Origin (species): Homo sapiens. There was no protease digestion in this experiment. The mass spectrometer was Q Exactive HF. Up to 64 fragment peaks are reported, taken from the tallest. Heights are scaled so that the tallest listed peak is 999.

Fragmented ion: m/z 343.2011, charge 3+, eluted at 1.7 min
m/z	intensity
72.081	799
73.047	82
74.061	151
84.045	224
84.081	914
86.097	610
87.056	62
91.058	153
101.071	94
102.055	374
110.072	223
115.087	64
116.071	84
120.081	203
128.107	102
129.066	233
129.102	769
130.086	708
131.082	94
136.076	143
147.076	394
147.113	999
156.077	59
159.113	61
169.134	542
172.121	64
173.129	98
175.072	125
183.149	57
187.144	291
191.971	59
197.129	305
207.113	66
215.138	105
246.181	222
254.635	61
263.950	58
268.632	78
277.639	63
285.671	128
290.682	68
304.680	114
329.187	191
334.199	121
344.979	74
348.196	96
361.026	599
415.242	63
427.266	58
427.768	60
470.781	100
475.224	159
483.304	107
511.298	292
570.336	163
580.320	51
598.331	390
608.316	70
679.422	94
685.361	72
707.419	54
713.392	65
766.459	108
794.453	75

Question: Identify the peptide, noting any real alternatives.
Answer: SSSRGPLPVK
Assignment confidence: very strong, 99%

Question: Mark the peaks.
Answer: {"72.081": "immonium V", "74.061": "y1^2+", "84.081": "immonium K-NH3", "86.097": "immonium L/I", "129.102": "y1-H2O", "130.086": "y1-NH3", "147.076": "a2", "147.113": "y1", "172.121": "y3^2+", "175.072": "b2", "246.181": "y2", "277.639": "b6-H2O^2+", "427.266": "y8^2+", "427.768": "y8^2+ 13C", "470.781": "y9^2+", "475.224": "b5", "685.361": "b7"}

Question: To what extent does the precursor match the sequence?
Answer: Error in ppm: -0.7 (calculated m/z 343.2013).